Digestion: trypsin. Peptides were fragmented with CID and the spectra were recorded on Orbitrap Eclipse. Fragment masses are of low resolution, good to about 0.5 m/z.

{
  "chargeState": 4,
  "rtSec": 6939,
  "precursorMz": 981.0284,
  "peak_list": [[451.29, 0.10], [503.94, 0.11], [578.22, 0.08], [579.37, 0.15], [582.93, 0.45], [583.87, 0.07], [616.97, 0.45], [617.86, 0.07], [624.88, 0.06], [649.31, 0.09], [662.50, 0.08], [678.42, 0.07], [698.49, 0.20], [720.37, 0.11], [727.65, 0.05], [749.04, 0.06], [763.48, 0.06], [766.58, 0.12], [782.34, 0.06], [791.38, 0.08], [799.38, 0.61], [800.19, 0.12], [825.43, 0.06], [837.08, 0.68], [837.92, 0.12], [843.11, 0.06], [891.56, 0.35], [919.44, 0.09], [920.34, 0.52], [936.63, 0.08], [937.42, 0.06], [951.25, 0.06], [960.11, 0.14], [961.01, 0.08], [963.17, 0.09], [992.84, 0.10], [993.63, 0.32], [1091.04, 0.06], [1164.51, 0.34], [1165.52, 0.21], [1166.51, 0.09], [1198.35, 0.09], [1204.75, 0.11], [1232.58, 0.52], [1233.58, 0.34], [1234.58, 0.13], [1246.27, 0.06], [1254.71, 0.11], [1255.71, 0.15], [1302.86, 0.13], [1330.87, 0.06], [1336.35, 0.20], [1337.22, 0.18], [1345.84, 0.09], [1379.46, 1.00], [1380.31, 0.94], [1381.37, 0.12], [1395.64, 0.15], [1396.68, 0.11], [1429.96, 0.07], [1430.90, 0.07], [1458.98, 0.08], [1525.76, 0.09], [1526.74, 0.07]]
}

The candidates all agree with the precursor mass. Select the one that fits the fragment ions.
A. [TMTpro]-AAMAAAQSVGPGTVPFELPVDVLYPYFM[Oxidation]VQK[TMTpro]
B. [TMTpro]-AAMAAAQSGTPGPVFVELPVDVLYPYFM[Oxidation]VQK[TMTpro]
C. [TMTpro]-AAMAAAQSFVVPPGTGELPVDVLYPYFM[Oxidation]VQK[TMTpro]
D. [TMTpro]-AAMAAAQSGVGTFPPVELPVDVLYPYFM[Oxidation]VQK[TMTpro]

Result: B, [TMTpro]-AAMAAAQSGTPGPVFVELPVDVLYPYFM[Oxidation]VQK[TMTpro]. Matched b and y ion counts: 16 for A, 18 for B, 14 for C and 16 for D.

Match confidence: 0.99
Peak labels:
451.29	y1
503.94	b8^2
578.22	b3
579.37	y2
582.93	b10^2
616.97	y7^2
649.31	b4
678.42	y3
698.49	y8^2
720.37	b5
791.38	b6
825.43	y4
919.44	b7
936.63	b17-18^2
960.11	y13^2
1091.04	b20-18^2
1164.51	b10
1165.52	b10 isotope
1198.35	b22-18^2
1232.58	y7
1233.58	y7 isotope
1254.71	b23-18^2
1330.87	y20^2
1336.35	b24-18^2
1379.46	y21^2
1395.64	y8
1396.68	y8 isotope
1429.96	y22^2